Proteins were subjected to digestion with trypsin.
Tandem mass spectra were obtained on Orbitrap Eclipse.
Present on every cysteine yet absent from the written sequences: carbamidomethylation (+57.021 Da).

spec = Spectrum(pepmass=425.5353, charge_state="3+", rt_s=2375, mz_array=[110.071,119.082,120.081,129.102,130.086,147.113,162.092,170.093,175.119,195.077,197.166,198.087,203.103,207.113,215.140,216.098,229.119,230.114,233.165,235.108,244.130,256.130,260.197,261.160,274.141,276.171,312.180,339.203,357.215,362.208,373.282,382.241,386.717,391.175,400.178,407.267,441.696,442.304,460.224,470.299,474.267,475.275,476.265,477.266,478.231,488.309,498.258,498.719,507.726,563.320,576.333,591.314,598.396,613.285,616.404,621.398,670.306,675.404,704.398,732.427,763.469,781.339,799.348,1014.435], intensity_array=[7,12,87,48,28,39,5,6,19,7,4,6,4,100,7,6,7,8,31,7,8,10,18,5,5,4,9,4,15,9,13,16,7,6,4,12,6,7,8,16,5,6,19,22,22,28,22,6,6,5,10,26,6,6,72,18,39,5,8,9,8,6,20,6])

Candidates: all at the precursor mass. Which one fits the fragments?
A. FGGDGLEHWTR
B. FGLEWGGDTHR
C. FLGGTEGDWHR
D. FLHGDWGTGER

FLGGTEGDWHR, choice C. Count the b and y ions that match: 2 for A, 3 for B, 10 for C and 4 for D.

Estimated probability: 0.99
Fragment ions:
110.071,imm. H
120.081,imm. F
175.119,y1
198.087,int(GGT-H2O)
216.098,int(GGT)
233.165,a2
261.160,b2
312.180,y2
391.175,y6-H2O^2
400.178,y6^2
441.696,y7-H2O^2
498.258,y3
498.719,y9-H2O^2
507.726,y9^2
613.285,y4
670.306,y5
781.339,y6-H2O
799.348,y6
1014.435,y9